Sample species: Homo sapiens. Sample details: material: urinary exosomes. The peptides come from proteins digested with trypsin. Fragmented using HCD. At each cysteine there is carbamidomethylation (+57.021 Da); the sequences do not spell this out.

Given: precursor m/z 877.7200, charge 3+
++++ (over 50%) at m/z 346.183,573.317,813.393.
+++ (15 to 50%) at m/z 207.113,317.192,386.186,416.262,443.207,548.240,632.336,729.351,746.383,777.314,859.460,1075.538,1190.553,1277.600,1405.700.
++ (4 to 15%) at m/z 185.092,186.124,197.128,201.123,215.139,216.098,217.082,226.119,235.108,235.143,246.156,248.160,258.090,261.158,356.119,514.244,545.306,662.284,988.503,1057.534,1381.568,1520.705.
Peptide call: GSMPAYSGNNMDKSDSELNSEVAAR via the M+1 peak - 85%
Modified residues: none | Chemical formula: C105H168N32O43S2 | Cleavages seen: 13 of 24 | Protein: Plasma membrane ascorbate-dependent reductase CYBRD1 (CYBRD1, Q53TN4) | Neutral mass: 2630.138 Da (M+1 peak)
Peak labels:
y7 746.383
y10 1075.538
y4 416.262
y12 1277.600
y8 859.460
y6 632.336
y11 1190.553
y3 317.192
int AY-CO 207.113
y13 1405.700
y7-NH3 729.351
b3-H2O 258.090
y9 988.503
int SE 217.082
y5 545.306
y14 1520.705
y10-H2O 1057.534
y2 246.156
int AY 235.108